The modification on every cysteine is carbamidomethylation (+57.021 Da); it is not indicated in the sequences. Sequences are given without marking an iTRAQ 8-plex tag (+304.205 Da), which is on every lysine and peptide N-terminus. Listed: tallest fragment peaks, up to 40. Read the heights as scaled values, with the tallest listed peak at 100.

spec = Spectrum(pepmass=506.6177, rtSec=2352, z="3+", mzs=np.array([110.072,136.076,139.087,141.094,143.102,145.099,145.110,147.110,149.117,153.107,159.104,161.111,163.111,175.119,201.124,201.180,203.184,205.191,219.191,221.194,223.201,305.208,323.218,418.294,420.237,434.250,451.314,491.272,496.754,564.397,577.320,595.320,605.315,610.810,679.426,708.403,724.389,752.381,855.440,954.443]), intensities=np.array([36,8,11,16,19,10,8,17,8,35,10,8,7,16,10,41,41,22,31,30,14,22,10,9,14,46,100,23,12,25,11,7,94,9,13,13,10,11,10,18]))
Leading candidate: EGNFSDLK
Estimated probability: 0.99
PTMs: only the fixed ones
Molecular formula: C53[13C]14H108N16[15N]2O21
Calculated monoisotopic mass: 1516.8347 Da
Error: -2.2 ppm
Backbone bonds with an ion: 7 of 7
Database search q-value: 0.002
Order taken from the database: none
Ion assignments: 451.31 y1 | 605.32 b3 | 434.25 b1 | 564.40 y2 | 491.27 b2 | 305.21 whole tag | 954.44 b6 | 679.43 y3 | 752.38 b4 | 577.32 a3 | 724.39 a4

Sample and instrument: Species: Sus scrofa domesticus. The sample: run type: fraction series; strain: Duroc x Landrace x Large White crossbred; material: longissimus dorsi skeletal muscle; multiplexed diets: control (1.31% lysine), lysine deficiency (0.83% lysine), lysine rescue, pooled reference; fraction: 8. The digesting enzyme was trypsin. Instrument: Orbitrap Fusion; fragmentation: HCD.